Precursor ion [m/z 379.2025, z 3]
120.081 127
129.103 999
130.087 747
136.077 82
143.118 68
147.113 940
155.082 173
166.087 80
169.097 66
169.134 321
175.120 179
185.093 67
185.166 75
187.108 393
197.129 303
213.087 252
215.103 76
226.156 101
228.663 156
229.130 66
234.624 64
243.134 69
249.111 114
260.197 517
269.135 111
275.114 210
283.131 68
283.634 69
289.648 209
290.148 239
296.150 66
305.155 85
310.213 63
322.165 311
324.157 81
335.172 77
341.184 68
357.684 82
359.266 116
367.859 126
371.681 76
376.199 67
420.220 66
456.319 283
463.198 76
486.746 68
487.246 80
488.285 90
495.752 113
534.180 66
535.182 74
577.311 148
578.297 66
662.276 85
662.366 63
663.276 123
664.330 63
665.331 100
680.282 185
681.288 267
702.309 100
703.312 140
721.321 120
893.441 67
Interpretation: KPDLSDPVLK, carrying an aluminium ion in place of three protons (+23.958 Da) at an undetermined site, 0.90
Protein's organism: Chlamydomonas reinhardtii
Peak labels:
- 129.10: y1-H2O
- 147.11: y1
- 130.09: y1-NH3
- 260.20: y2
- 456.32: y4
- 680.28: b6
- 228.66: y4++
- 359.27: y3
- 226.16: b2
- 662.28: b6-H2O
- 283.13: b5++
- 310.21: internal PVL

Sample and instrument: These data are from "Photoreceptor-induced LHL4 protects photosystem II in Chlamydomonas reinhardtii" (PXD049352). The sample material stems from Chlamydomonas reinhardtii. Digestion: trypsin. Mass spectrometer: Orbitrap Exploris 480.